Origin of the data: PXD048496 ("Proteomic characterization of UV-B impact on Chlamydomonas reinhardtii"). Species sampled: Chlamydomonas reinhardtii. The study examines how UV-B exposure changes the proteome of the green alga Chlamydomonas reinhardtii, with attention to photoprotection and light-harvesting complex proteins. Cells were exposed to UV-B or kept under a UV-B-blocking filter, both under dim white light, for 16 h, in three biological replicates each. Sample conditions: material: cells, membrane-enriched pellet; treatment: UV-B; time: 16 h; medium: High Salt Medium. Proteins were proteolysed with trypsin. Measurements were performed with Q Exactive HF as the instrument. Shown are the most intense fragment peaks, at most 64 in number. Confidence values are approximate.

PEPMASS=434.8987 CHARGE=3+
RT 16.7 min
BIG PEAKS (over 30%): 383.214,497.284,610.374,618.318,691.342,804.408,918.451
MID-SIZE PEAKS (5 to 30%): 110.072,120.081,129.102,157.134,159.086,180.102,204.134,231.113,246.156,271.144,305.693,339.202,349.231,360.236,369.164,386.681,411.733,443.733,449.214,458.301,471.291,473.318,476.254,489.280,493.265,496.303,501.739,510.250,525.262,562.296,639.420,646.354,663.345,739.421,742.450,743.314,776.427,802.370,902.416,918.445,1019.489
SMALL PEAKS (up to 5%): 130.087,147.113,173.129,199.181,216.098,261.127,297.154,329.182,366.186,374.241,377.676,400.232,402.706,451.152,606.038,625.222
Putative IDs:
1) ALVTNWEEGKR, very strong
Formula: C57H91N17O18
Theoretical neutral mass: 1301.6728 Da
Share of listed intensity explained: 25%
Bonds covered: 6 of 10
Source protein: DUF7605 domain-containing protein (CHLRE_06g278087v5, A0A2K3DNT0)
Organism: Chlamydomonas reinhardtii
Order not shown by the fragments: A1-V3, G9-R11
Ion assignments:
157.134,a2
360.236,y3
402.706,y6++
489.280,y4
501.739,y8-NH3++
510.250,y8++
618.318,y5
804.408,y6
918.445,y7
1019.489,y8
Looks chimeric with: YRELELIHAR (3+, m/z 433.91): y2 246.156, y3 383.214, b3 449.214, y4 496.303, b4 562.296, b5 691.342